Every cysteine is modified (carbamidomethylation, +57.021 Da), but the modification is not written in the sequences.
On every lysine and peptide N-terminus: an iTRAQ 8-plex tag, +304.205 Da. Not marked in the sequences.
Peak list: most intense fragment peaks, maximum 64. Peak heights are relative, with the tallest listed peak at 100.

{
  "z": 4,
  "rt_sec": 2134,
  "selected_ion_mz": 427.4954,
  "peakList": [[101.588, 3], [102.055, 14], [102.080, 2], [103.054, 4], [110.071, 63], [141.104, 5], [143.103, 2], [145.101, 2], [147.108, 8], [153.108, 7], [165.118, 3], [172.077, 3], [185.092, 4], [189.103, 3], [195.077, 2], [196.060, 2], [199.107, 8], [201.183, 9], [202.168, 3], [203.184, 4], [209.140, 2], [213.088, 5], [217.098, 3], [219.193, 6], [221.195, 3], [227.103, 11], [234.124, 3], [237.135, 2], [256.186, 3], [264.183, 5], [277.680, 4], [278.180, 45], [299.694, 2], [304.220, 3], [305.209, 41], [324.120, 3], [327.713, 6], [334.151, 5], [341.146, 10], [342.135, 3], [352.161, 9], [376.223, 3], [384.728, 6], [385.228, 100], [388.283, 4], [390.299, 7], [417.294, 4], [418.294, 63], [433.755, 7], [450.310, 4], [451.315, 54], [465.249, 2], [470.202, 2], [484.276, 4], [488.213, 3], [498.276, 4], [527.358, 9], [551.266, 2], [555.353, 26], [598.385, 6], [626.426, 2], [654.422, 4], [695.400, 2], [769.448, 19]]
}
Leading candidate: LHVDPENFK
Estimated confidence: very high
Could also be: none
Modified residues: only the fixed ones | Bond coverage: 8 of 8 | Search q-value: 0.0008 | Residues whose order the peaks leave open: none
Annotation:
102.055	imm E
110.071	imm H
185.092	int. DP-CO
199.107	int. PE-CO
209.140	int. HV-CO
213.088	int. DP
227.103	int. PE
237.135	int. HV
278.180	b(2)++
299.694	y(2)++
305.209	cleaved tag
327.713	b(3)++
341.146	int. PEN
352.161	int. HVD
376.223	b(4)-H2O++
385.228	b(4)++
390.299	a(1)
418.294	b(1)
433.755	b(5)++
451.315	y(1)
488.213	int. PENF
498.276	b(6)++
527.358	a(2)
555.353	b(2)
598.385	y(2)
626.426	a(3)
654.422	b(3)
695.400	y(3)-NH3
769.448	b(4)

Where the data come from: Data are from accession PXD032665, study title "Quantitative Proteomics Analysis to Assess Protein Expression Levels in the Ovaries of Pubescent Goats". Sample origin: Capra hircus. Protease for the digest: trypsin. Spectrometer: Q Exactive HF.